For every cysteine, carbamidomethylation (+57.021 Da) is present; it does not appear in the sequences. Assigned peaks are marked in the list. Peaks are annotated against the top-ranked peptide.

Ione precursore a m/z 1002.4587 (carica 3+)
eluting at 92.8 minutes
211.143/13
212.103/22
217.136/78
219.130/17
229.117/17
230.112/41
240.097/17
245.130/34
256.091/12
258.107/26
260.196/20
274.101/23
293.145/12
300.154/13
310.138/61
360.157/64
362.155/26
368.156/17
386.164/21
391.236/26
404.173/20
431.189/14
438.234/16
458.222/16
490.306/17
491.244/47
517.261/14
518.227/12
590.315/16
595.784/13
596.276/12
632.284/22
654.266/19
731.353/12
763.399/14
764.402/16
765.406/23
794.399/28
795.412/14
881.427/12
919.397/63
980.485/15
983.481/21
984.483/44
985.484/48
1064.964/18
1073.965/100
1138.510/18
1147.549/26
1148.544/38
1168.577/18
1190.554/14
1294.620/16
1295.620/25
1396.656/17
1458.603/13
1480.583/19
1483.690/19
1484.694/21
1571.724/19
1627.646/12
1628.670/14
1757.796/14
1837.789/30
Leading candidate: no reliable match

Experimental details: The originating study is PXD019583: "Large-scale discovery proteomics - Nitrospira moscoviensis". Organism of origin: Nitrospira moscoviensis. The sample: run type: fraction series; strain: M-1; genome: NZ_CP011801.1; material: cells; medium: NOB mineral salts medium with nitrite; setting: membrane bioreactor, steady state; extract: soluble protein fraction, high pH reversed-phase fractionated; fraction: high pH fraction 6. Protein digestion was performed with trypsin. MS/MS acquired on Q Exactive.